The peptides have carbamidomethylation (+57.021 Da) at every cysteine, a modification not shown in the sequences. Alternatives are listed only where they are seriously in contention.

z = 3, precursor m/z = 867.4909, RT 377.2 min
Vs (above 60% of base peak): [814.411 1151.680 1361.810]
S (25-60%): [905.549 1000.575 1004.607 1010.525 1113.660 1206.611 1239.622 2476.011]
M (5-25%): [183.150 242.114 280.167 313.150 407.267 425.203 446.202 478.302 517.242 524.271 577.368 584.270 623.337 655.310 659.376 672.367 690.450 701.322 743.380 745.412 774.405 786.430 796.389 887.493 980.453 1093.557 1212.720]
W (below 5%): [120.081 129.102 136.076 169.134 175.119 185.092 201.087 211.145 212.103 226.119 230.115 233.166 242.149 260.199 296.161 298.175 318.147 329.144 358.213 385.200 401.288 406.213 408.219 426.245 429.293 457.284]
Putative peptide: APGYQPSLPVTQPIFVSQLVAFLK [0.99]
Modifications: none
Precursor mass error: +3.6 ppm
Backbone bonds with an ion: 14 of 23
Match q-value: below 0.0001
Neutral mass: 2599.451 Da
Residues the ladder does not order: A1-G3, Y4-Q5, P6-S7, P9-V10, T11-Q12, P13-I14, S17-Q18, L23-K24
Peaks accounted for:
120.081	imm. F
129.102	y1-H2O
136.076	imm. Y
183.150	internal LP-CO
185.092	internal PS
211.145	internal LP
212.103	internal TQ-H2O
226.119	b3
230.115	internal TQ
242.149	internal QL
260.199	y2
280.167	internal PSL-H2O
298.175	internal PSL
313.150	internal QPS
358.213	internal PIF
407.267	y3
446.202	internal PGYQ
457.284	internal PIFV
478.302	y4
517.242	b5
577.368	y5
672.367	internal PIFVSQ
690.450	y6
701.322	b7
796.389	b8-H2O
814.411	b8
905.549	y8
1004.607	y9
1010.525	b10
1093.557	b11-H2O
1151.680	y10
1239.622	b12
1361.810	y12

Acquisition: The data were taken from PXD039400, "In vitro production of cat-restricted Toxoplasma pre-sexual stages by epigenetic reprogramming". The study's record names Homo sapiens and Toxoplasma gondii RH. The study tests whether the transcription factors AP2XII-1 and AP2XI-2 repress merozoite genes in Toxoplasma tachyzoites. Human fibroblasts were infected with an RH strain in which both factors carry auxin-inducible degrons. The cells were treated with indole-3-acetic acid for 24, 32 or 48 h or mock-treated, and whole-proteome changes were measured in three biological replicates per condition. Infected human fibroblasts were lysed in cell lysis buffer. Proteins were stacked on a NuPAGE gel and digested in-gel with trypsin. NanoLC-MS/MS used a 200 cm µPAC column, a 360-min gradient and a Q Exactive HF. The sample: strain: RH AP2XII-1 mAID / AP2XI-2 mAID; material: infected human foreskin fibroblast cells; genotype: AP2XII-1 and AP2XI-2 conditional double knockdown (auxin-inducible degron); treatment: indole-3-acetic acid (AP2 depletion); time: 48 h; medium: DMEM with 10% fetal bovine serum. Peptides were produced with trypsin as the protease. The instrument used was Q Exactive HF.